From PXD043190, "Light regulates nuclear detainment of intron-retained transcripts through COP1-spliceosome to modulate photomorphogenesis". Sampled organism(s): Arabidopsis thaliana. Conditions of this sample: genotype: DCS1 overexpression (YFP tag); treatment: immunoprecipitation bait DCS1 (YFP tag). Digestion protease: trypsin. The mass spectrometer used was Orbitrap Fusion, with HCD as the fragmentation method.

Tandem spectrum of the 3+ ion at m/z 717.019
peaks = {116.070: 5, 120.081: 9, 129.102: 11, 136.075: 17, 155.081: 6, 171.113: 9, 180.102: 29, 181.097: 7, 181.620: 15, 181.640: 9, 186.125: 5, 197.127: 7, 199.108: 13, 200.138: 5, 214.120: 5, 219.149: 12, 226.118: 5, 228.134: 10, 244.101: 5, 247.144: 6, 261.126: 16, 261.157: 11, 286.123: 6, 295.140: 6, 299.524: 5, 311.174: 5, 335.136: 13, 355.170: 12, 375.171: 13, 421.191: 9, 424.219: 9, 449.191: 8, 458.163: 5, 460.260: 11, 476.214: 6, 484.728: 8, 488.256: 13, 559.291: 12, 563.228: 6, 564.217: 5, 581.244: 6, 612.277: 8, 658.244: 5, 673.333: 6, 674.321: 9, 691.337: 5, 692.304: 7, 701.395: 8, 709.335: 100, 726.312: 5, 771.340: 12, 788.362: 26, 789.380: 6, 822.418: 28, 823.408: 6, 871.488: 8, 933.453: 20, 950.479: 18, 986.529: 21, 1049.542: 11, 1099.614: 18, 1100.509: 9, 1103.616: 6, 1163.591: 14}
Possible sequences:
#1 LM[Oxidation]NIADNPTNVQLPGMYNK (confidence 99%)
Formula: C92H149N25O30S2; Calculated monoisotopic mass: 2148.0344 Da; Cleavages seen: 14 of 18; Neutral mass: 2148.035 Da
Ion assignments: y6 = 709.335, y7 = 822.418, b7 = 788.362, y8-17 = 933.453, y8 = 950.479, imm. Y = 136.075, b2 = 261.126, y10 = 1163.591, int(PT) = 199.108, b3 = 375.171, b4 = 488.256, b5 = 559.291, b7-17 = 771.340, y6^2+ = 355.170, y1-18 = 129.102, a4 = 460.260, y2 = 261.157, y9 = 1049.542, int(NI) = 228.134, y3 = 424.219, int(PT-28) = 171.113, b6 = 674.321, b10 = 1100.509, y5 = 612.277, y6-17 = 692.304, b2-64 = 197.127, int(PT-18) = 181.097, int(PG) = 155.081, int(PGMYN) = 563.228, int(PGM) = 286.123, int(NI-28) = 200.138, b3-64 = 311.174, int(NV-28) = 186.125, int(NV) = 214.120